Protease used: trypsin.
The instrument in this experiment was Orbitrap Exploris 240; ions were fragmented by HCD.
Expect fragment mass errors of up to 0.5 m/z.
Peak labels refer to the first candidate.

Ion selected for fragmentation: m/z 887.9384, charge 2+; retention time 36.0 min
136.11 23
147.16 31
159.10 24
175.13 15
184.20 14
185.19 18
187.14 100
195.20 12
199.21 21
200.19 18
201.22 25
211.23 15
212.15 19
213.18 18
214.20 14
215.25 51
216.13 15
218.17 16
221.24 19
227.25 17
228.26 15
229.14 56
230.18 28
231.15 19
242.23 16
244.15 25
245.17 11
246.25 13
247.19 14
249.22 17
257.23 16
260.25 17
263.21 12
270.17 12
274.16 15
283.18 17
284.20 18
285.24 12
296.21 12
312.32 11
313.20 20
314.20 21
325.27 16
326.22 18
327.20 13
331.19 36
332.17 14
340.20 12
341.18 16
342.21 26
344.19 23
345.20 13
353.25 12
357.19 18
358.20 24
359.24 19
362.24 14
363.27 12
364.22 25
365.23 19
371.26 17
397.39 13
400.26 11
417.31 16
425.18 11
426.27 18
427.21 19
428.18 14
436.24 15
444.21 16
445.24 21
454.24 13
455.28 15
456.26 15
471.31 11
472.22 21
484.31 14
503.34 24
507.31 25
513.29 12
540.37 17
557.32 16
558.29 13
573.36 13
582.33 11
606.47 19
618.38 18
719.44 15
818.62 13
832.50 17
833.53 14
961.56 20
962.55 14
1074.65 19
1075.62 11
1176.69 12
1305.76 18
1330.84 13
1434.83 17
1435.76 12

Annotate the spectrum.
147.16 (y1 +K); 260.25 (y2 +L); 503.34 (y4 +NE); 618.38 (y5 +D); 832.50 (y7 +TL); 961.56 (y8 +E); 1074.65 (y9 +L); 1330.84 (y12 +GAQ); 215.25 (b2 +DV); 344.19 (b3 +E); 445.24 (b4 +T); 573.36 (b6 +GA); 242.23 (y2-H2O); 371.26 (y3-H2O); 326.22 (b3-H2O); 427.21 (b4-H2O); 484.31 (b5-H2O); 187.14 (a2); 417.31 (a4); 962.55 (y8 13C); 1075.62 (y9 13C)

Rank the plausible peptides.
DVETGAQLETLDNELK - 99%

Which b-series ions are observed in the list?
b2, b3, b4 and b6.